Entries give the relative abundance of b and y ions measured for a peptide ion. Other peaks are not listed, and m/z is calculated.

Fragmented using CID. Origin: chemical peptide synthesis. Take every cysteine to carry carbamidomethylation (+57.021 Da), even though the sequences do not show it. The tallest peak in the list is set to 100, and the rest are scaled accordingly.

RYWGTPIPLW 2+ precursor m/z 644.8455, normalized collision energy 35
205.0972	11.0 = y1
318.1812	5.0 = y2
320.1717	3.0 = b2
332.6637	1.0 = b5 2+
381.1901	4.0 = b6 2+
415.2340	76.0 = y3
437.7321	2.0 = b7 2+
486.2585	9.0 = b8 2+
506.2510	5.0 = b3
528.3181	9.0 = y4
542.8005	25.0 = b9 2+
563.2725	3.0 = b4
625.3708	14.0 = y5
664.3202	12.0 = b5
726.4185	2.0 = y6
761.3729	3.0 = b6
783.4399	2.0 = y7
874.4570	100.0 = b7
969.5193	6.0 = y8
971.5098	2.0 = b8
1084.5939	34.0 = b9

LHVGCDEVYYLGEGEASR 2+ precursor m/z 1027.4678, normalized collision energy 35
333.1881	5.0 = y3
350.2187	15.0 = b3
407.2401	1.0 = b4
462.2307	2.0 = y4
519.2521	25.0 = y5
567.2708	3.0 = b5
572.7671	1.0 = y10 2+
648.2947	8.0 = y6
682.2977	19.0 = b6
705.3162	79.0 = y7
744.3361	1.0 = y13 2+
796.8561	4.0 = b14 2+
811.3403	18.0 = b7
818.4003	39.0 = y8
824.3514	4.0 = y14 2+
852.8621	2.0 = y15 2+
902.3964	13.0 = y16 2+
910.4088	54.0 = b8
970.9258	46.0 = y17 2+
981.4636	70.0 = y9
1073.4720	43.0 = b9
1144.5270	86.0 = y10
1236.5354	40.0 = b10
1243.5953	33.0 = y11
1349.6195	72.0 = b11
1372.6379	36.0 = y12
1406.6409	4.0 = b12
1487.6649	17.0 = y13
1535.6835	31.0 = b13
1592.7050	3.0 = b14
1647.6956	14.0 = y14
1704.7170	83.0 = y15
1721.7476	10.0 = b15
1792.7847	4.0 = b16
1803.7854	100.0 = y16
1879.8167	4.0 = b17

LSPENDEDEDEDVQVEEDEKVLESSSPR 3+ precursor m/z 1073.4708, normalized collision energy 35
533.2678	20.0 = y5
688.3386	20.0 = y12 2+
752.8599	20.0 = y13 2+
775.3945	60.0 = y7
802.3941	40.0 = y14 2+
866.4234	40.0 = y15 2+
915.9576	60.0 = y16 2+
973.4711	40.0 = y17 2+
1002.5579	20.0 = y9
1029.4008	40.0 = b9
1037.9924	60.0 = y18 2+
1095.5059	60.0 = y19 2+
1160.0271	80.0 = y20 2+
1217.5406	80.0 = y21 2+
1282.0619	80.0 = y22 2+
1339.5754	80.0 = y23 2+
1396.5968	100.0 = y24 2+
1509.6445	60.0 = y26 2+
1714.6926	40.0 = b15

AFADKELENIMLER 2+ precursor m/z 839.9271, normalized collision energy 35
290.1499	3.0 = b3
304.1616	5.0 = y2
405.1768	10.0 = b4
417.2456	13.0 = y3
533.2719	8.0 = b5
548.2861	33.0 = y4
573.7948	2.0 = y9 2+
637.8423	49.0 = y10 2+
661.3702	15.0 = y5
662.3144	32.0 = b6
695.3558	15.0 = y11 2+
730.8743	40.0 = y12 2+
775.3985	82.0 = b7
804.4085	9.0 = y13 2+
904.4411	81.0 = b8
1017.5397	100.0 = y8
1018.4840	43.0 = b9
1131.5681	11.0 = b10
1146.5823	99.0 = y9
1262.6085	7.0 = b11
1274.6772	13.0 = y10
1375.6926	5.0 = b12
1389.7042	9.0 = y11
1460.7413	6.0 = y12
1504.7352	7.0 = b13

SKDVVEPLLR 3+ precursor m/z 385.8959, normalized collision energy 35
175.1190	5.0 = y1
216.1343	1.0 = b2
249.6736	80.0 = y4 2+
265.1526	17.0 = b5 2+
288.2030	5.0 = y2
314.1949	10.0 = y5 2+
329.6740	100.0 = b6 2+
331.1612	3.0 = b3
378.2003	3.0 = b7 2+
401.2871	4.0 = y3
430.2296	8.0 = b4
434.7424	6.0 = b8 2+
498.3398	76.0 = y4
529.2980	18.0 = b5
627.3824	9.0 = y5
658.3406	23.0 = b6

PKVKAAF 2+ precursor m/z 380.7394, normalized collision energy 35
166.0863	31.0 = y1
226.1550	30.0 = b2
227.1628	4.0 = b4 2+
237.1234	8.0 = y2
262.6814	3.0 = b5 2+
298.2000	30.0 = b6 2+
308.1605	4.0 = y3
325.2234	11.0 = b3
332.2130	15.0 = y6 2+
436.2554	12.0 = y4
453.3184	9.0 = b4
524.3555	6.0 = b5
535.3239	100.0 = y5
595.3926	25.0 = b6
663.4188	23.0 = y6

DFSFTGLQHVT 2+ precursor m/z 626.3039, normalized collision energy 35
219.1339	3.1 = y2
263.1026	22.4 = b2
350.1347	16.3 = b3
356.1928	19.4 = y3
451.7402	5.1 = y8 2+
484.2514	23.5 = y4
495.2562	25.5 = y9 2+
497.2031	5.1 = b4
517.2405	35.7 = b9 2+
566.7747	100.0 = b10 2+
568.7904	6.1 = y10 2+
597.3355	20.4 = y5
598.2507	37.7 = b5
654.3569	68.4 = y6
655.2722	26.5 = b6
755.4046	77.5 = y7
768.3563	19.4 = b7
896.4149	15.3 = b8
902.4730	34.7 = y8
989.5051	64.3 = y9
1033.4738	19.4 = b9
1132.5422	10.2 = b10